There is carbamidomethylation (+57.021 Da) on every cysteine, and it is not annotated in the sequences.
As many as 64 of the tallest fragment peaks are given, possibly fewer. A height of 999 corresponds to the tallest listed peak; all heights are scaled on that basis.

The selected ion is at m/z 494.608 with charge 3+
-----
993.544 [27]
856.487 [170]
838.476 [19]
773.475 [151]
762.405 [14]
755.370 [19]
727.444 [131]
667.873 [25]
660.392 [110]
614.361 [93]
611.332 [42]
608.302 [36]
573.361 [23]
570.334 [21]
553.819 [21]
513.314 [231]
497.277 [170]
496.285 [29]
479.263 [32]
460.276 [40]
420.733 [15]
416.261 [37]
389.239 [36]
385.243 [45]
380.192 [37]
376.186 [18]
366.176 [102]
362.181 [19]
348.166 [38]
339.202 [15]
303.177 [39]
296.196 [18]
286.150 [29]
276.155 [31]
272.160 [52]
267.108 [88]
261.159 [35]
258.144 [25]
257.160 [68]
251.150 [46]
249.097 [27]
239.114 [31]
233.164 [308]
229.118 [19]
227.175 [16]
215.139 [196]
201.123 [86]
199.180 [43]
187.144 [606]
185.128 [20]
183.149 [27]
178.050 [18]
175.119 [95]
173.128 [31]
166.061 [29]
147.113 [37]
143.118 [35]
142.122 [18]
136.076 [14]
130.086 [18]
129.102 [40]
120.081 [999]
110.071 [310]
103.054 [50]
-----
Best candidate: FIDIHELTPIQR, probability 99%
Chemical formula: C68H108N18O19
Theoretical neutral mass: 1480.8038 Da
Matched intensity: 80%
Organism: Acetivibrio thermocellus
Measured neutral mass: 1480.802 Da
Fragment annotation:
-----
993.544 [27] = y8
856.487 [170] = y7
838.476 [19] = y7-H2O
773.475 [151] = ?
762.405 [14] = ?
755.370 [19] = b6
727.444 [131] = y6
667.873 [25] = y11²⁺
660.392 [110] = ?
614.361 [93] = y5
611.332 [42] = y10²⁺
608.302 [36] = ?
573.361 [23] = ?
570.334 [21] = ?
553.819 [21] = y9²⁺
513.314 [231] = y4
497.277 [170] = y8²⁺
496.285 [29] = y4-NH3
479.263 [32] = internal IDIH
460.276 [40] = ?
420.733 [15] = ?
416.261 [37] = y3
389.239 [36] = ?
385.243 [45] = ?
380.192 [37] = internal IHE
376.186 [18] = b3
366.176 [102] = internal DIH
362.181 [19] = internal IHE-H2O
348.166 [38] = ?
339.202 [15] = internal PIQ
303.177 [39] = y2
296.196 [18] = ?
286.150 [29] = y2-NH3
276.155 [31] = ?
272.160 [52] = ?
267.108 [88] = internal HE
261.159 [35] = b2
258.144 [25] = ?
257.160 [68] = y4²⁺
251.150 [46] = internal IH
249.097 [27] = internal HE-H2O
239.114 [31] = internal HE-CO
233.164 [308] = a2
229.118 [19] = internal ID
227.175 [16] = ?
215.139 [196] = internal LT
201.123 [86] = internal ID-CO
199.180 [43] = ?
187.144 [606] = internal LT-CO
185.128 [20] = ?
183.149 [27] = ?
178.050 [18] = ?
175.119 [95] = y1
173.128 [31] = ?
166.061 [29] = ?
147.113 [37] = ?
143.118 [35] = ?
142.122 [18] = ?
136.076 [14] = ?
130.086 [18] = ?
129.102 [40] = ?
120.081 [999] = immonium F
110.071 [310] = immonium H
103.054 [50] = ?
-----

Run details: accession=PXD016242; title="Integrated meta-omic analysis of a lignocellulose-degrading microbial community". The sample: organism: SEM1b microbial consortium (Ruminiclostridium thermocellum, Coprothermobacter proteolyticus, Methanothermobacter thermautotrophicus and others); material: cells from culture; medium: spruce cellulose medium; time: 13 h. Peptides were generated by digestion with trypsin. Mass spectrometer Q Exactive, fragmentation HCD.